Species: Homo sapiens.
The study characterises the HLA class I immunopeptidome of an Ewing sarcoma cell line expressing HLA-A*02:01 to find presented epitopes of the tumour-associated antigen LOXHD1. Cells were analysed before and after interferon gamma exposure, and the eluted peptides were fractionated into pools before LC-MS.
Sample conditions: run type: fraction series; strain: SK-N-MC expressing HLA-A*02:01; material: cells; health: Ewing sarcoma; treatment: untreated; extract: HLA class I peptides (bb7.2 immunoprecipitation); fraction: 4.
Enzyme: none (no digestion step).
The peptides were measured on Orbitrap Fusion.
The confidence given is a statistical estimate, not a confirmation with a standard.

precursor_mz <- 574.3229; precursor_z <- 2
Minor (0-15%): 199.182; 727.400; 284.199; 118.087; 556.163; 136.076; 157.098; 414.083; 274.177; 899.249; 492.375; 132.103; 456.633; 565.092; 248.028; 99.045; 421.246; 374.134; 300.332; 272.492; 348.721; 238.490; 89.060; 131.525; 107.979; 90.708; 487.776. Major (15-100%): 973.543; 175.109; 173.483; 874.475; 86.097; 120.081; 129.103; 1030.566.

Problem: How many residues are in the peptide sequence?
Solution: Length: 11 residues.

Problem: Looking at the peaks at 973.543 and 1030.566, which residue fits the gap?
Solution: Gap of 57.023 observed, consistent with residue mass 57.021 for glycine (G).

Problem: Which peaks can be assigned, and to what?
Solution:
y1 +V 118.09
y2 +G 175.11
y3 +V 274.18
y4 +F 421.25
b3 +LLG 284.20
b7 727.40
b8 +F 874.48
b9 +V 973.54
b10 +G 1030.57
y2-H2O 157.10
a2 199.18
L/I immonium 86.10
F immonium 120.08

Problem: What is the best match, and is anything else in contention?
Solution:
- LLGLDSQFVGV: very strong

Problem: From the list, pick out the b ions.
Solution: b3, b7, b8, b9 and b10.

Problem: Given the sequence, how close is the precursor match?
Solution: With a calculated m/z of 574.3215, the error comes to +2.4 ppm.